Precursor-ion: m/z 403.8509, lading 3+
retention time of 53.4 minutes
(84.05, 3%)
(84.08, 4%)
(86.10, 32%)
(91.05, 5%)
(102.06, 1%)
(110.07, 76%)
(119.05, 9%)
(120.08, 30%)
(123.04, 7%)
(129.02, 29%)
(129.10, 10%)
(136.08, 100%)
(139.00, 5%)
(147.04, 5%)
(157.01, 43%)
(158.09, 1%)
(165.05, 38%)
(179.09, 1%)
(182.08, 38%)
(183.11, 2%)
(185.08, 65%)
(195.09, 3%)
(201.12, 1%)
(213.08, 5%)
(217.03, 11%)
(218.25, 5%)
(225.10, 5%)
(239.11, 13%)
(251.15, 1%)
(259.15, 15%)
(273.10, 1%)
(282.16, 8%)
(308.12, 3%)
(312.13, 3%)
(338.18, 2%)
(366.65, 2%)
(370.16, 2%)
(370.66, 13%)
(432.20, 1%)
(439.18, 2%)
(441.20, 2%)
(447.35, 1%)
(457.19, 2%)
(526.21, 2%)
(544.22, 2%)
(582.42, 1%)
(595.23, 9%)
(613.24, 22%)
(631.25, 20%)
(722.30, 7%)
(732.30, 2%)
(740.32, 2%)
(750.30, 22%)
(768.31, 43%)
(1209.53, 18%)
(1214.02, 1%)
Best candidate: HTMSSSHLFY
Conf.: confident
Competing matches: none in contention
PTMs: none; Molecular formula: C54H76N14O16S; Calculated mass: 1208.5284 Da; Precursor mass error: +2.0 ppm; Matched intensity: 58%; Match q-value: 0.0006; Neutral mass: 1208.531 Da; Order taken from the database: H1-T2
Matched peaks: immonium Y 136.08, immonium H 110.07, b7 768.31, y1 182.08, immonium L/I 86.10, immonium F 120.08, b7-18 750.30, b6-18 613.24, b6 631.25, prec 1209.53, b2 239.11, int SH 225.10, int SSH 312.13, b3 370.16, b5-18 526.21, b5 544.22, b8(2+) 441.20, b4 457.19, int SHL 338.18, b4-18 439.18, b8-18(2+) 432.20, int HL 251.15

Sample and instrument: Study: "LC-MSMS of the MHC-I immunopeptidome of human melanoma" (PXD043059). Organism(s): Homo sapiens. Sample details: extract: MHC class I immunoprecipitated peptides. No digest: the peptides were measured without adding a protease. Measured on orbitrap.